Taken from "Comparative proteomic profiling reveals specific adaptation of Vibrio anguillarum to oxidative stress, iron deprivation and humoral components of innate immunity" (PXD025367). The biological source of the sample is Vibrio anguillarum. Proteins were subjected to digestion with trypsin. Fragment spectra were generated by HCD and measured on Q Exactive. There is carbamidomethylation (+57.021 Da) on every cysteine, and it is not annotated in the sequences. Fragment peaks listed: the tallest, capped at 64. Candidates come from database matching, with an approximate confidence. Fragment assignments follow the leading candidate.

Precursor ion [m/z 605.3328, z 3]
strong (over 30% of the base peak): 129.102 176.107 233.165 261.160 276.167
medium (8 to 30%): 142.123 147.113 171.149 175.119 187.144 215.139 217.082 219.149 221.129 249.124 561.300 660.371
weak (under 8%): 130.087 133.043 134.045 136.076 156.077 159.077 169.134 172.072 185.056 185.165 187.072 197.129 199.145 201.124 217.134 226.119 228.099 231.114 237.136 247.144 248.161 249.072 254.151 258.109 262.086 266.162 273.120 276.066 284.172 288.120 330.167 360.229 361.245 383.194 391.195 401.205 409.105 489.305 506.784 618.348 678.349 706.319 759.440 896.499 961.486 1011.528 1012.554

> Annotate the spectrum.
276.167,y2
233.165,a2
261.160,b2
175.119,y1
660.371,y6
171.149,internal VV-CO
561.300,y5
219.149,internal FV-CO
217.082,internal TD
247.144,internal FV
896.499,y8
678.349,y12++
199.145,internal VV
360.229,b3
237.136,internal HV
618.348,b11-H2O++
201.124,internal VT
391.195,y3
759.440,y7
1011.528,y9

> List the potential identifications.
- LFVVTDKDHVVAVDTR - 0.99